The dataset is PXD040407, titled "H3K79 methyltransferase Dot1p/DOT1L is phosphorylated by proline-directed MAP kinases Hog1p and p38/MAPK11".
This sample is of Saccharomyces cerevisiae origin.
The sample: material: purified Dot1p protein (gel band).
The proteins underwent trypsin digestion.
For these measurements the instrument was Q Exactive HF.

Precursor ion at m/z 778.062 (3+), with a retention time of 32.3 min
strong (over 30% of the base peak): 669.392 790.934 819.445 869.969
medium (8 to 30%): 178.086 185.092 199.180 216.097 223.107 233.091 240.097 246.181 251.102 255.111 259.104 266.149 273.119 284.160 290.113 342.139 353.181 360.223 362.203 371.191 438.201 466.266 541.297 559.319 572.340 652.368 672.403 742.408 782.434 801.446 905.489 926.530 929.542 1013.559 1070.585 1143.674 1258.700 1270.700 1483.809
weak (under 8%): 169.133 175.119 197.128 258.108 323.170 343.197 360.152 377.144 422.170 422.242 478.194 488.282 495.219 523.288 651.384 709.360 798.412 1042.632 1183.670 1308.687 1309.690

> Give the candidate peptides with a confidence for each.
#1 YSGNTATGPPQDTIKEIAQNVK	secure, 99%

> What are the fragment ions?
[(216.097, "internal-NT"), (223.107, "a2"), (233.091, "b2-H2O"), (246.181, "y2"), (251.102, "b2"), (255.111, "internal-GNT-H2O"), (259.104, "internal-SGN"), (273.119, "internal-GNT"), (290.113, "b3-H2O"), (323.170, "internal-PPQ"), (343.197, "y3-NH3"), (353.181, "internal-TGPP"), (360.152, "internal-SGNT"), (360.223, "y3"), (422.170, "b4"), (438.201, "internal-PPQD"), (488.282, "y4"), (559.319, "y5"), (572.340, "y10++"), (672.403, "y6"), (742.408, "y13++"), (790.934, "y14++"), (801.446, "y7"), (819.445, "y15++"), (869.969, "y16++"), (905.489, "y17++"), (929.542, "y8"), (1042.632, "y9"), (1143.674, "y10"), (1258.700, "y11"), (1483.809, "y13")]
Apparently also in the isolation window: SPVSLGSGSLPPINTK, 2+, precursor 777.43. Ions: b2 185.092, b3 284.160, y3 362.203, b4 371.191, b6 541.297, y6 669.392, y9 926.530, y10 1013.559, y11 1070.585, y12 1183.670, y13 1270.700